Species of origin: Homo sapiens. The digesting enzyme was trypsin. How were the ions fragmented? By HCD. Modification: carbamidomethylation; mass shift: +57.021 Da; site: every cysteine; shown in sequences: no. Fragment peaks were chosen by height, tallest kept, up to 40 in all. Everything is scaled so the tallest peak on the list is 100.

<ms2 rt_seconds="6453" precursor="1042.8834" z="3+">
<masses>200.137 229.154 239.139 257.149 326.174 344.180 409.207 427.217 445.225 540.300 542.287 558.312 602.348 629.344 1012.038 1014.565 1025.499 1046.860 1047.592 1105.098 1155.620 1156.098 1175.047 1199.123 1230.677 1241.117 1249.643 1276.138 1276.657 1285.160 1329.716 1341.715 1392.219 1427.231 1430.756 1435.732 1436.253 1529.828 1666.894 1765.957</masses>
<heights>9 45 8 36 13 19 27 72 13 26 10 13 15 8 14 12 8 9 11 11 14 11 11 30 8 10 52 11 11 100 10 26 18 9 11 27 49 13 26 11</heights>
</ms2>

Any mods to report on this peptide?
Yes, modified as follows: acetylation on the N-terminus.

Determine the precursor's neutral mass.
Result 3125.628 Da; calc: (m/z − 1.00728) × 3.

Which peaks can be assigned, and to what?
602.348 = y5, 1014.565 = y9, 1529.828 = y14, 1666.894 = y15, 1765.957 = y16, 1012.038 = y19²⁺, 1047.592 = y20²⁺, 1105.098 = y21²⁺, 1155.620 = y22²⁺, 1199.123 = y23²⁺, 1249.643 = y24²⁺, 1285.160 = y25²⁺, 1341.715 = y26²⁺, 1392.219 = y27²⁺, 1435.732 = y28²⁺, 257.149 = b2, 344.180 = b3, 445.225 = b4, 558.312 = b5, 629.344 = b6, 1241.117 = y24-NH3²⁺, 1276.138 = y25-H2O²⁺, 1276.657 = y25-NH3²⁺, 1427.231 = y28-NH3²⁺, 239.139 = b2-H2O, 326.174 = b3-H2O, 427.217 = b4-H2O, 540.300 = b5-H2O, 229.154 = a2

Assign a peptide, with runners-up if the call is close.
[Acetyl]-TLSTIATSTDAASVVHSTDLVVEAIVENLK
Confidence: 0.99

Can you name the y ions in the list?
y5, y9, y14, y15, y16, y19, y20, y21, y22, y23, y24, y25, y26, y27 and y28.

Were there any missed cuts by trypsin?
No, none.

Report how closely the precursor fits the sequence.
Taking 1042.8854 as the calculated m/z, the error equals -1.9 ppm.

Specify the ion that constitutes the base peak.
The annotation at m/z 1285.160 is y25²⁺, which stands for the last 25 residues (ATSTDAASVVHSTDLVVEAIVENLK), charge 2+.